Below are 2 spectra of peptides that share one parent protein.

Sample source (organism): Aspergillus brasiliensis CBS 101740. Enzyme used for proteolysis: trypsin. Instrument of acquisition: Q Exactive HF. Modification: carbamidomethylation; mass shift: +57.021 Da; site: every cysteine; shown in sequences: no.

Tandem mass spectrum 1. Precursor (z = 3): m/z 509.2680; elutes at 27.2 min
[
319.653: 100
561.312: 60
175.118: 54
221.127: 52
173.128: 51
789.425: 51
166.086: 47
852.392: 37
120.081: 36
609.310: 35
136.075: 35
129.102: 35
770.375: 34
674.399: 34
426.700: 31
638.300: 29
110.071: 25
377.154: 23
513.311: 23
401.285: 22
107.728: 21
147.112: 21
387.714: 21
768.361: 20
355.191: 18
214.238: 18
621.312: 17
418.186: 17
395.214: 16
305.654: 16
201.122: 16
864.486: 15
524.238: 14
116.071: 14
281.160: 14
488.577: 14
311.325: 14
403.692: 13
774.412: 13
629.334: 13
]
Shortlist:
  TRHENVDLCIIR | 99%
Assignments: imm. H at 110.071; y1 at 175.118; y4^2 at 281.160; b5^2 at 319.653; b3 at 395.214; y3 at 401.285; b7-17^2 at 418.186; b7^2 at 426.700; y4 at 561.312; b5 at 638.300; y5 at 674.399; y6 at 789.425; b7 at 852.392

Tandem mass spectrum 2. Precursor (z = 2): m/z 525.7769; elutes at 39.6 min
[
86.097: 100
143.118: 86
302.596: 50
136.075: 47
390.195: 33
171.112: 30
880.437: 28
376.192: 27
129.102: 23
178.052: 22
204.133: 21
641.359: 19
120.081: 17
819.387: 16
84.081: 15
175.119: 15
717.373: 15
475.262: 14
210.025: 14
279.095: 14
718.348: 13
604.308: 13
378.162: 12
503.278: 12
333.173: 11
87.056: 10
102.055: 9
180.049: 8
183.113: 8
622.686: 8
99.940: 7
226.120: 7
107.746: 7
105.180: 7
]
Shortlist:
  AVYDVIGEGK | 99%
Assignments: imm. K-17 at 84.081; imm. L/I at 86.097; imm. E at 102.055; y1-18 at 129.102; imm. Y at 136.075; a2 at 143.118; b2 at 171.112; y2 at 204.133; internal-YD at 279.095; y3 at 333.173; internal-VYD at 378.162; y4 at 390.195; y5 at 503.278; y7 at 717.373; y8 at 880.437
Another precursor seems to contribute: NKGIDIITNEVSNR, 3+, precursor 524.95. Ions: y1 at 175.119; y3 at 376.192; y4 at 475.262; b6 at 641.359; y6 at 718.348; y7 at 819.387

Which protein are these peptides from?
Isocitrate dehydrogenase [NAD] subunit 1, mitochondrial (ASPBRDRAFT_129332, A0A1L9UGJ5).

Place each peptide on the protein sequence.
TRHENVDLCIIR (154-165), AVYDVIGEGK (349-358).

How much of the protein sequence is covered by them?
The covered part amounts to 22 of 385 residues (6%).